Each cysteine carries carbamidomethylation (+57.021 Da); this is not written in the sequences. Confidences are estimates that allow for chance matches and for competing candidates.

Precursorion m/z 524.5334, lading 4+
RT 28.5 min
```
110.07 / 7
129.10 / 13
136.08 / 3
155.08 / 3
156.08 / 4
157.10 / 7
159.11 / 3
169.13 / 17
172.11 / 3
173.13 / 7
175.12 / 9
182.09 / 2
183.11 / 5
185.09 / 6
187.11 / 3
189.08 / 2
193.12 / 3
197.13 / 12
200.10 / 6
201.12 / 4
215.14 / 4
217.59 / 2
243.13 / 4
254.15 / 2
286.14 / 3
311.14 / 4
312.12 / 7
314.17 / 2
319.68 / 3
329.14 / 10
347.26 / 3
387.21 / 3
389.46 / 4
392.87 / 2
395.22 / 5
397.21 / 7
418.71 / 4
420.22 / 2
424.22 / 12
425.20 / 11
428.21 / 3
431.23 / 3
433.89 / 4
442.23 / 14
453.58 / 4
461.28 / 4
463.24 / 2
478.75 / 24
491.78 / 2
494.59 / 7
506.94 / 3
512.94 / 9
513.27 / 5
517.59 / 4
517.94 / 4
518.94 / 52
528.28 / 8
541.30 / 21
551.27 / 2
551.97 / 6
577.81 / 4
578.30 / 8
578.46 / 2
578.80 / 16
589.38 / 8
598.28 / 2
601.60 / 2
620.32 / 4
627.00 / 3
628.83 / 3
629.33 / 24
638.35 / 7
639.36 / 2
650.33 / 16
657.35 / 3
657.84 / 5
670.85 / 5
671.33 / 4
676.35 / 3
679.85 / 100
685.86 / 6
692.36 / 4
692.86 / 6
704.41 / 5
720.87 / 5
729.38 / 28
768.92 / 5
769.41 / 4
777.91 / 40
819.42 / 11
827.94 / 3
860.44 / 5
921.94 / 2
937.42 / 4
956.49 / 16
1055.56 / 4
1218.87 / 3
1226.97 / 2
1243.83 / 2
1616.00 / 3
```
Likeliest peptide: QAEIVPVTTTVHDDKGTKR - 99%
Modifications: none; Elemental formula: C89H151N27O31; Theoretical neutral mass: 2094.1069 Da; Explained intensity: 67%; Measured neutral mass: 2094.104 Da; Order taken from the database: Q1-A2, G16-K18
Identified fragments: {"y1+": 175.12, "y4+": 461.28, "y5+": 589.38, "y5+++": 197.13, "y6+": 704.41, "y7+": 819.42, "y8+": 956.49, "y8++": 478.75, "y9+": 1055.56, "y9++": 528.28, "y10++": 578.80, "y11++": 629.33, "y12++": 679.85, "y12+++": 453.58, "y13++": 729.38, "y14++": 777.91, "y14+++": 518.94, "y15+++": 551.97, "b2+": 200.10, "b3+": 329.14, "b4+": 442.23, "b5+": 541.30, "b6+": 638.35, "y11-H2O++": 620.32, "y12-H2O++": 670.85, "y12-NH3++": 671.33, "y13-NH3++": 720.87, "y14-H2O++": 768.92, "y14-NH3++": 769.41, "b3-H2O+": 311.14, "b3-NH3+": 312.12, "b4-H2O+": 424.22, "b4-NH3+": 425.20, "a2+": 172.11, "int(VT-CO)": 173.13, "int(VT-H2O)": 183.11, "int(VT)": 201.12, "int(EI-CO)": 215.14, "int(EI)": 243.13, "int(AEI)": 314.17, "immonium H": 110.07}

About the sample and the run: Sample from Homo sapiens. Peptide fragmentation: HCD.